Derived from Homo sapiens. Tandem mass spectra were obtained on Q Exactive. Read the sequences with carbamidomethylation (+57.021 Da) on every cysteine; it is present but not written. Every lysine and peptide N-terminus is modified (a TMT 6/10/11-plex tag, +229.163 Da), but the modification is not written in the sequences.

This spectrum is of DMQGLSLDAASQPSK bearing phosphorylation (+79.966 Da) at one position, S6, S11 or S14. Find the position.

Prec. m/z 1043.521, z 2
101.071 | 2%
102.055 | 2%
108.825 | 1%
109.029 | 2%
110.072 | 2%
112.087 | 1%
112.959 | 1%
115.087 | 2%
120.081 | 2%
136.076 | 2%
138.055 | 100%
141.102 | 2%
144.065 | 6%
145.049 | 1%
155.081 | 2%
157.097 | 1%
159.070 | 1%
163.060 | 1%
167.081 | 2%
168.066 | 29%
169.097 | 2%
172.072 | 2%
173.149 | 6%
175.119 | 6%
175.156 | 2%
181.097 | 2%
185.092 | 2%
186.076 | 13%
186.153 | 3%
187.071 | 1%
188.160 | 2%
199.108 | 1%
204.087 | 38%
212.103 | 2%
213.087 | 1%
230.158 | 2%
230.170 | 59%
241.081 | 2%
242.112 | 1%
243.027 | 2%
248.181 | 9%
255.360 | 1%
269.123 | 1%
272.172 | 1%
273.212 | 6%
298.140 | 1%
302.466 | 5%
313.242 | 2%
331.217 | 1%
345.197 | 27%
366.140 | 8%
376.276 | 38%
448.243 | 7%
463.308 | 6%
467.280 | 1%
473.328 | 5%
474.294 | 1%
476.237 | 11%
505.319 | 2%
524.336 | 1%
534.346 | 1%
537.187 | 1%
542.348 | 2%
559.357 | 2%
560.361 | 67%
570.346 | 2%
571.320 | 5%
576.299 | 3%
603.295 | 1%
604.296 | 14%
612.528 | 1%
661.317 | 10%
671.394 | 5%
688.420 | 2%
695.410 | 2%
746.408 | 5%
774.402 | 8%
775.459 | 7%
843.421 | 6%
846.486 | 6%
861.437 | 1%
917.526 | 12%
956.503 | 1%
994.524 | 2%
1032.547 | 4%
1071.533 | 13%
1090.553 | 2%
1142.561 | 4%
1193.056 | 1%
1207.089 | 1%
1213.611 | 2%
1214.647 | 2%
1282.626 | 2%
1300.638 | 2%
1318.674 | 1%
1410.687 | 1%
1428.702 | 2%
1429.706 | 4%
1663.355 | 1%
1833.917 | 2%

The modification must be on S6, not on S11, to fit y6 at 846.486, y7 at 917.526 and y8 at 1032.547. With the modification on S6 there is a fit to y2 at 463.308, y3 at 560.361 and y7 at 917.526; with it on S14 there is not. The modification lies on S6, hence DMQGLS(ph)LDAASQPSK.

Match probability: 99%
Peak annotations: 101.071 imm. Q | 230.170 whole tag | 345.197 b1 | 376.276 y1 | 448.243 a2 | 463.308 y2 | 476.237 b2 | 542.348 y3-H2O | 560.361 y3 | 576.299 a3 | 604.296 b3 | 661.317 b4 | 671.394 y4-NH3 | 688.420 y4 | 746.408 a5 | 774.402 b5 | 843.421 b6-H3PO4 | 846.486 y6 | 917.526 y7 | 956.503 b7-H3PO4 | 994.524 precursor-H3PO4 2+ | 1032.547 y8 | 1071.533 b8-H3PO4 | 1142.561 b9-H3PO4 | 1213.611 b10-H3PO4 | 1214.647 y10-H3PO4 | 1300.638 b11-H3PO4 | 1428.702 b12-H3PO4